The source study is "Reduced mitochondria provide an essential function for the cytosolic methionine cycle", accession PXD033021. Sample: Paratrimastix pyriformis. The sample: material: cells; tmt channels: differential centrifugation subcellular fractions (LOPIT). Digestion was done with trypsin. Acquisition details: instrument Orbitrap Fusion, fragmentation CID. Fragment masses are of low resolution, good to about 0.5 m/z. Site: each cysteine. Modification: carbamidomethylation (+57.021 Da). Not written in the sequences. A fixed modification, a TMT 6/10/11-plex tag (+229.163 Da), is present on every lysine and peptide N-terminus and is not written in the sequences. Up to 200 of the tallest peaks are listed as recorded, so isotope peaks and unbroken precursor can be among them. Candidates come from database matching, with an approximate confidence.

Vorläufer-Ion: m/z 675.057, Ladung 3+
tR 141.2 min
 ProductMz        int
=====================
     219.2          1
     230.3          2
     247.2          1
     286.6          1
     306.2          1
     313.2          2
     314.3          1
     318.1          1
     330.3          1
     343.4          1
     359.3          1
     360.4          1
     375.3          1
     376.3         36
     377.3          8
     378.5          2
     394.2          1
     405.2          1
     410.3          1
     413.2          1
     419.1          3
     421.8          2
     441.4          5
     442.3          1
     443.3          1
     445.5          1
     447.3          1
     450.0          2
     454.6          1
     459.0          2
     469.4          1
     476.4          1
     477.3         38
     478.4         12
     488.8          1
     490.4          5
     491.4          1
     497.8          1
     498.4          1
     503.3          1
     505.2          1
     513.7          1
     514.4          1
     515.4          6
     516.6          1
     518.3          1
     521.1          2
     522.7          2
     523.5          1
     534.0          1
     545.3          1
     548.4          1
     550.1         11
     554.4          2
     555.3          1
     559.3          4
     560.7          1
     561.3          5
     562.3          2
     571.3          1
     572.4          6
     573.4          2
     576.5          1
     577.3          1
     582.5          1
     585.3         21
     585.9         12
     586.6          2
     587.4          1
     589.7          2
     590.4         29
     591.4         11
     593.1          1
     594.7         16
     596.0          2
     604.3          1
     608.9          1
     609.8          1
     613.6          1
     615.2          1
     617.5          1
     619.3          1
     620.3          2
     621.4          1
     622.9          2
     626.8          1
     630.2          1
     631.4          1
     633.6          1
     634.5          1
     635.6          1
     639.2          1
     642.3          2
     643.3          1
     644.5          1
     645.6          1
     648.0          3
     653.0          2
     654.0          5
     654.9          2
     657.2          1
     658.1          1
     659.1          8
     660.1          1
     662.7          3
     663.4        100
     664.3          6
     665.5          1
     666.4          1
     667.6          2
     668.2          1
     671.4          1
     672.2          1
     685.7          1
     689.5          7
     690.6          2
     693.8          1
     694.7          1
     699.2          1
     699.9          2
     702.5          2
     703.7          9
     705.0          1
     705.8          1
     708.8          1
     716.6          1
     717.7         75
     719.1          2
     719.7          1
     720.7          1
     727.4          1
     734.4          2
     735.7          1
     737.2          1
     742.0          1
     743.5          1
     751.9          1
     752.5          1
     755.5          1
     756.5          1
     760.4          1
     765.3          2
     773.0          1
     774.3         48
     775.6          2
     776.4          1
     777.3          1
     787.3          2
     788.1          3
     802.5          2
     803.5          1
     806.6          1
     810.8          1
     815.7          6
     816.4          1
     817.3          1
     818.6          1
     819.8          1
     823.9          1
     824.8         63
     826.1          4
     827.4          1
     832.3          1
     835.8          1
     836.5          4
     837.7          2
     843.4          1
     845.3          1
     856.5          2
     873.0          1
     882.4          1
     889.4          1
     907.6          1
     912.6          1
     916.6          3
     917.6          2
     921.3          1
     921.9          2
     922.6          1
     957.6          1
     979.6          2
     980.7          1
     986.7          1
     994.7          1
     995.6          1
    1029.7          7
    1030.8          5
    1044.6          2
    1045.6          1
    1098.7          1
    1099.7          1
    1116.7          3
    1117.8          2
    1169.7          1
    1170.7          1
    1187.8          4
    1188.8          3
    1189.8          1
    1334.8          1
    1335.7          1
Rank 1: LFAPEELSAM(+15.99)VLTK (very high, 99%)
PTMs: oxidation on M10; Chemical formula: C87[13C]8H157N17[15N]2O26S; Calculated monoisotopic mass: 2022.1477 Da; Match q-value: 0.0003; Neutral mass: 2022.149 Da
What each peak is: 376.3 = y1, 377.3 = y1+i, 477.3 = y2, 478.4 = y2+i, 490.4 = b2, 491.4 = b2+i, 515.4 = b7^2, 550.1 = b8-H2O^2, 561.3 = b3, 562.3 = b3+i, 572.4 = y3-H2O, 585.3 = b9-H2O^2, 590.4 = y3, 591.4 = y3+i, 594.7 = b9^2, 689.5 = y4, 690.6 = y4+i, 717.7 = b11^2, 774.3 = b12^2, 824.8 = b13^2, 836.5 = y5, 837.7 = y5+i, 916.6 = b6, 917.6 = b6+i, 1029.7 = b7, 1030.8 = b7+i, 1116.7 = b8, 1117.8 = b8+i, 1187.8 = b9, 1188.8 = b9+i